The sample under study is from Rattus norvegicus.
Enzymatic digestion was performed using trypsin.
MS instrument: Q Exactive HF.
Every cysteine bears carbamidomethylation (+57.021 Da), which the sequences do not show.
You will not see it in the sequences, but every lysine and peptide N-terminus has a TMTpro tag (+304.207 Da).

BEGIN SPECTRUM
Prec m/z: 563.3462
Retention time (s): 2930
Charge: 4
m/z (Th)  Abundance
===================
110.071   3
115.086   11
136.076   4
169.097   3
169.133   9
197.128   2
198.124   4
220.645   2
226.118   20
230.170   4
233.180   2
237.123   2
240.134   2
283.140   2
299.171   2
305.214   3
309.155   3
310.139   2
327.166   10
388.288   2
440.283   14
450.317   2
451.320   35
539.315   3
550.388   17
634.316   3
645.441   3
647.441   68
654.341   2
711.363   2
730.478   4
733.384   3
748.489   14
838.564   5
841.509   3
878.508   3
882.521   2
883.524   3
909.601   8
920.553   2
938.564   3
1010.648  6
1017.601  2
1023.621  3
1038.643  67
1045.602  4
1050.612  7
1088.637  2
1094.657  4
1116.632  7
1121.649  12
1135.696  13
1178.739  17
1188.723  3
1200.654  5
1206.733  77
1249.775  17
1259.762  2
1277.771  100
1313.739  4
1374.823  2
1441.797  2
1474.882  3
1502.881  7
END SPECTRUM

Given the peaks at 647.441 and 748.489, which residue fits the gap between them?
Peak-to-peak difference 101.048; matches threonine (T), residue mass 101.048.

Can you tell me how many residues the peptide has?
Peptide length = 13 residues.

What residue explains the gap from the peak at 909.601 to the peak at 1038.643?
They sit 129.042 apart, and that matches glutamate (E) (residue mass 129.043).

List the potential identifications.
1. TKAEPAAPQTPVK 99%

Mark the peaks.
169.097 -> PA internal, 169.133 -> PV-CO internal, 197.128 -> PV internal, 198.124 -> PQ-CO internal, 226.118 -> PQ internal, 240.134 -> PAA internal, 305.214 -> intact tag, 309.155 -> PQT-H2O internal, 327.166 -> PQT internal, 451.320 -> y1, 550.388 -> y2, 647.441 -> y3, 730.478 -> y4-H2O, 748.489 -> y4, 838.564 -> b2, 909.601 -> b3, 1010.648 -> a4, 1038.643 -> b4, 1135.696 -> b5, 1178.739 -> a6, 1188.723 -> b6-H2O, 1206.733 -> b6, 1249.775 -> a7, 1259.762 -> b7-H2O, 1277.771 -> b7, 1374.823 -> b8, 1474.882 -> a9, 1502.881 -> b9

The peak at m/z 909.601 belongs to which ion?
m/z 909.601 is assigned as b3, that is, the first 3 residues (TKA), charge 1+.

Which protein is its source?
Myosin light chain 6B like 1 (Myl6bl1, D3ZHA7), residues 33 to 45.

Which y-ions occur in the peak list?
y1, y2, y3 and y4.